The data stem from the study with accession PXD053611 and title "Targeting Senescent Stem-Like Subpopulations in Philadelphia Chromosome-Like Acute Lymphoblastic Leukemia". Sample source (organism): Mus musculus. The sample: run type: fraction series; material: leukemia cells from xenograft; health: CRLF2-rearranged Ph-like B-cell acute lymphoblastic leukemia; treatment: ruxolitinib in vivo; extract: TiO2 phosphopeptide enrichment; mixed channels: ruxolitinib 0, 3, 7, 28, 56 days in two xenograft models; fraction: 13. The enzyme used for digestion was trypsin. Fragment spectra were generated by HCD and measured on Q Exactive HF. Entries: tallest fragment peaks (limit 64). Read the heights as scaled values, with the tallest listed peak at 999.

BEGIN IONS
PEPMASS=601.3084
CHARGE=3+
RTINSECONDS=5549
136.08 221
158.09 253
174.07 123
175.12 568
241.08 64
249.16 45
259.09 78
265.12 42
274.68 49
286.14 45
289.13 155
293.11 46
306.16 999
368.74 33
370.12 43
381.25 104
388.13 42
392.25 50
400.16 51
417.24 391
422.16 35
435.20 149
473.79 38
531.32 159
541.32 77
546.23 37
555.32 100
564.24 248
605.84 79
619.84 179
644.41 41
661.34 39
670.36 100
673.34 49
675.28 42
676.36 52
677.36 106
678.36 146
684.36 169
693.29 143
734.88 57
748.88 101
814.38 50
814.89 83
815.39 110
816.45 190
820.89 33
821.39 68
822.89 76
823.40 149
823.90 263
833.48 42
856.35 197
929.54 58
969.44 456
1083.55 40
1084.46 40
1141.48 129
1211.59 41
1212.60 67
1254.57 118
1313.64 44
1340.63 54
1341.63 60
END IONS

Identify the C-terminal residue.
It is arginine (R).

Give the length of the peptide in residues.
Length: 12 residues.

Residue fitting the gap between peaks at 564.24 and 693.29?
Observed 129.05, residue mass 129.04, matched to glutamate (E).

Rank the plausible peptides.
(tmtpro)-SRLGDLYEEEMR (confidence 99%)

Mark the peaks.
y2 at 306.16 | y1 at 175.12 | y7 at 969.44 | b5^2 at 417.24 | y1-17 at 158.09 | y4 at 564.24 | Y immonium at 136.08 | y6 at 856.35 | b5-17 at 816.45 | b8^2 at 619.84 | b9^2 at 684.36 | b2-17 at 531.32 | y2-17 at 289.13 | y3 at 435.20 | y5 at 693.29 | y9 at 1141.48 | y10 at 1254.57 | b10^2 at 748.88 | b7^2 at 555.32 | internal EE at 259.09 | internal EE-18 at 241.08 | b6-17 at 929.54 | b1 at 392.25 | b2^2 at 274.68 | internal YE at 293.11 | internal LGD at 286.14 | internal EEE-18 at 370.12 | y5-18 at 675.28 | b5 at 833.48 | internal YE-28 at 265.12 | internal EEE at 388.13 | b3-17 at 644.41 | y8 at 1084.46 | b6^2 at 473.79 | y4-18 at 546.23 | internal YEE at 422.16